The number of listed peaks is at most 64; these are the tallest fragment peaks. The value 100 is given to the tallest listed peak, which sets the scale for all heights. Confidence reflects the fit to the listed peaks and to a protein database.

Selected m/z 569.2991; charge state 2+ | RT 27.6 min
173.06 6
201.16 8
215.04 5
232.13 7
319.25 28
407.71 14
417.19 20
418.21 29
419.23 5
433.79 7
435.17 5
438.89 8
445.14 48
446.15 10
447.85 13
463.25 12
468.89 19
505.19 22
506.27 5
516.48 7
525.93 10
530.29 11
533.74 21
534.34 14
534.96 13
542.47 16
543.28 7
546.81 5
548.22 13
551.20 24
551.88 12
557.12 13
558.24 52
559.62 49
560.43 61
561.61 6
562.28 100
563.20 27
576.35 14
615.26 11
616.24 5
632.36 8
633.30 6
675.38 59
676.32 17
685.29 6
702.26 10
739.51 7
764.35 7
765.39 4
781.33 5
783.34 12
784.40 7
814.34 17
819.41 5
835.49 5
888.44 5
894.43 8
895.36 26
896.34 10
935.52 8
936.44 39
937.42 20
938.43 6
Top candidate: ELGYLGSVSGR (very strong, 99%)
Matched intensity: 54% | Bonds covered: 7 of 10 | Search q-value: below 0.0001 | Precursor neutral mass: 1136.584 Da
Explained peaks: y2+ (232.13); y3+ (319.25); y4+ (418.21); y5+ (505.19); y6+ (562.28); y7+ (675.38); y9+ (895.36); b4+ (463.25); b5+ (576.35); b8+ (819.41); b4-H2O+ (445.14); b5-H2O+ (558.24); b6-H2O+ (615.26); b7-H2O+ (702.26); b9-H2O+ (888.44); a4+ (435.17); prec-H2O++ (560.43); y4+ isotope (419.23); b4-H2O+ isotope (446.15); y5+ isotope (506.27); y6+ isotope (563.20); b6-H2O+ isotope (616.24); y7+ isotope (676.32); y9+ isotope (896.34)

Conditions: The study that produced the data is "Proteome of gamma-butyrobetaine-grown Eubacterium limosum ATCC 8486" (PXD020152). Sample from Eubacterium limosum. Sample conditions: strain: ATCC 8486; genome: CP019962.1; material: cells; treatment: gamma-butyrobetaine as growth substrate; dose: 50 mM; medium: defined anaerobic low salt medium. Cleaved with trypsin. The peptides were measured on Orbitrap Fusion. Fragment m/z values are accurate only to about 0.5.